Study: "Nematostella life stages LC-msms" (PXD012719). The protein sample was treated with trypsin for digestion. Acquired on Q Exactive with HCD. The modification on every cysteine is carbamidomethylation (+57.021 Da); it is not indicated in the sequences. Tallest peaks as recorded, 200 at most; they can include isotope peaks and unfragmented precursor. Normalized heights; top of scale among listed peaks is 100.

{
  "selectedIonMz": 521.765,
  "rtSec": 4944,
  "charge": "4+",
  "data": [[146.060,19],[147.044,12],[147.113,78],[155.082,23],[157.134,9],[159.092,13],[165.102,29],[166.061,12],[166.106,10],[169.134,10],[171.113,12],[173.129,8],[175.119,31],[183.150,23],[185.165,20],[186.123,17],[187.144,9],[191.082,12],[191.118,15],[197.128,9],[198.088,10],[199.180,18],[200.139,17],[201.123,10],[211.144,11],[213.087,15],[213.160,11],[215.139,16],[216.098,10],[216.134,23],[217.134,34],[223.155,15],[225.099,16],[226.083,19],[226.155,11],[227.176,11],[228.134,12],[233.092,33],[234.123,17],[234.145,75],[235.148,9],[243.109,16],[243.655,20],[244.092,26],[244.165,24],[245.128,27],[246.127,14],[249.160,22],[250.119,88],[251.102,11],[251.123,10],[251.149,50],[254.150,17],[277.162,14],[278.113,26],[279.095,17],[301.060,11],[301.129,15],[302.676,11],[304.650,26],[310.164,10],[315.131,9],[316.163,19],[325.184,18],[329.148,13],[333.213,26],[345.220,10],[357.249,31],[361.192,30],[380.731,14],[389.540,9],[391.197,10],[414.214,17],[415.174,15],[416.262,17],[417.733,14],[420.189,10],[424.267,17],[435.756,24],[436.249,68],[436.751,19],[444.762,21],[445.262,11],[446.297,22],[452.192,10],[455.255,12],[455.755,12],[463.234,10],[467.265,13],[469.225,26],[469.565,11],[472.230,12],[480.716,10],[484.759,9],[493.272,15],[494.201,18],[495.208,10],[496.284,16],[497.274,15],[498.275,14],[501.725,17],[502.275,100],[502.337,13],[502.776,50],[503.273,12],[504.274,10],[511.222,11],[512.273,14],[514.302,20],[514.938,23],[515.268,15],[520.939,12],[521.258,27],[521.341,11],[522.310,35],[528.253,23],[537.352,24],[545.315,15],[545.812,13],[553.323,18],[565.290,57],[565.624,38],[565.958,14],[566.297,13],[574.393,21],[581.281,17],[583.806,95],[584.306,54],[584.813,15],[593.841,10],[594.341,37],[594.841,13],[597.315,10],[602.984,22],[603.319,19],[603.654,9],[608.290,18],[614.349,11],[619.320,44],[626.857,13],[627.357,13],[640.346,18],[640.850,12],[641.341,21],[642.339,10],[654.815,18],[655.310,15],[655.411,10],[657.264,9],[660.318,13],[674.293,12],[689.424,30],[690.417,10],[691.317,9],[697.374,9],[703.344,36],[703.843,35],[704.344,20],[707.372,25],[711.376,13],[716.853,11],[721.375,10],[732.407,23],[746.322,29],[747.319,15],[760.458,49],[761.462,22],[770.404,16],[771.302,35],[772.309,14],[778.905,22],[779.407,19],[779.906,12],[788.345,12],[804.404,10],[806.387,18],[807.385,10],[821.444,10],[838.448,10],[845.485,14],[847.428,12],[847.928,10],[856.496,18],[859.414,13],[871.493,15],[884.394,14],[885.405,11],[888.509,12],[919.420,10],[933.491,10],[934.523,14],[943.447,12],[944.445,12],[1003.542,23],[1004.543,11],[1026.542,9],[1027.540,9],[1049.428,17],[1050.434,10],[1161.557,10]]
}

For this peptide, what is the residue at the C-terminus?
Residue: lysine (K).

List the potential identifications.
1) NYLHYNLYDQADKLVSK (0.99)

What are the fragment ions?
y1 at 147.113; y4-NH3++ at 215.139; y2-H2O at 216.134; y2 at 234.145; y2 isotope at 235.148; a2 at 250.119; a2 isotope at 251.123; b2 at 278.113; internal DQA at 315.131; y3 at 333.213; y7++ at 380.731; y10+++ at 389.540; b3 at 391.197; internal YLH at 414.214; internal HYN at 415.174; y8-H2O++ at 435.756; y8-NH3++ at 436.249; y8-NH3++ isotope at 436.751; y8++ at 444.762; y8++ isotope at 445.262; y4 at 446.297; y9-H2O++ at 493.272; y9++ at 502.275; y9++ isotope at 502.776; y9++ 2nd isotope at 503.273; b4 at 528.253; y14+++ at 565.290; y14+++ isotope at 565.624; y14+++ 2nd isotope at 565.958; y14+++ 3rd isotope at 566.297; y5 at 574.393; y10++ at 583.806; y10++ isotope at 584.306; y15+++ at 602.984; y15+++ isotope at 603.319; y15+++ 2nd isotope at 603.654; y11++ at 640.346; y11++ isotope at 640.850; b5-NH3 at 674.293; y6 at 689.424; b5 at 691.317; y12++ at 697.374; y7 at 760.458; y7 isotope at 761.462; y13++ at 778.905; y13++ isotope at 779.407; y13++ 2nd isotope at 779.906; y14++ at 847.428; y14++ isotope at 847.928; y8-NH3 at 871.493; y8 at 888.509; y9 at 1003.542; y9 isotope at 1004.543

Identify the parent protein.
26S proteasome regulatory subunit RPN3 (NEMVEDRAFT_v1g233482, A7SQQ7), residues 219 to 235.

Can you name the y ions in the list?
y1, y2, y3, y4, y5, y6, y7, y8, y9, y10, y11, y12, y13, y14 and y15.

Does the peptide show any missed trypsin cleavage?
1, on the C-terminal side of K13.